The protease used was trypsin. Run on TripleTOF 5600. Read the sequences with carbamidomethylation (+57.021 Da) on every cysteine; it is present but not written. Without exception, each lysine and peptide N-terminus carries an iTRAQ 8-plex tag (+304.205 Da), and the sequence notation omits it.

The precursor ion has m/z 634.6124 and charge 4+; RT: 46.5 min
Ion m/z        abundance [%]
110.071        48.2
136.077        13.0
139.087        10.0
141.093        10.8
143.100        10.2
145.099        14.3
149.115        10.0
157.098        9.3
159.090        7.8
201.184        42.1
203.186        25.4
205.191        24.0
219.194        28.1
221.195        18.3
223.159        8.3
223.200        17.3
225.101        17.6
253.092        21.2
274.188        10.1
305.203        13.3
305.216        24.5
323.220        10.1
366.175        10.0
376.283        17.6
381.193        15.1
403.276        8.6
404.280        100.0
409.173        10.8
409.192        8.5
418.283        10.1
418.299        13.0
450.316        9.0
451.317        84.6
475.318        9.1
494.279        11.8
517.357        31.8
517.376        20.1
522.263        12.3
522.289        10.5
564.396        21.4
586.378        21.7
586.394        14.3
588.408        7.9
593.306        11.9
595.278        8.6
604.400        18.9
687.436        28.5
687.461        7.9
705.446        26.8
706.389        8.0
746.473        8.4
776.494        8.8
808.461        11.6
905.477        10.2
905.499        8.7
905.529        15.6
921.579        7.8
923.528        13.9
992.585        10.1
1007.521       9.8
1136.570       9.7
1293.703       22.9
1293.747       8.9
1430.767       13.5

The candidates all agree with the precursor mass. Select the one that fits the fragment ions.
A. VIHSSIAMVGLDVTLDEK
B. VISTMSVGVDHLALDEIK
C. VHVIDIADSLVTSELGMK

Final answer: B, VISTMSVGVDHLALDEIK. Matches (b and y ions) = 5 for A, 11 for B and 2 for C.

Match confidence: secure, 99%
Assigned peaks:
110.07 H immonium
157.10 int. VG
253.09 int. DH
274.19 y2-17^2
366.18 int. DHL
376.28 a1
404.28 b1
451.32 y1
517.36 b2
564.40 y2
586.39 b3-18
604.40 b3
687.44 b4-18
705.45 b4
808.46 y4
905.50 b6-18
923.53 b6
992.59 y6
1293.70 b10
1430.77 b11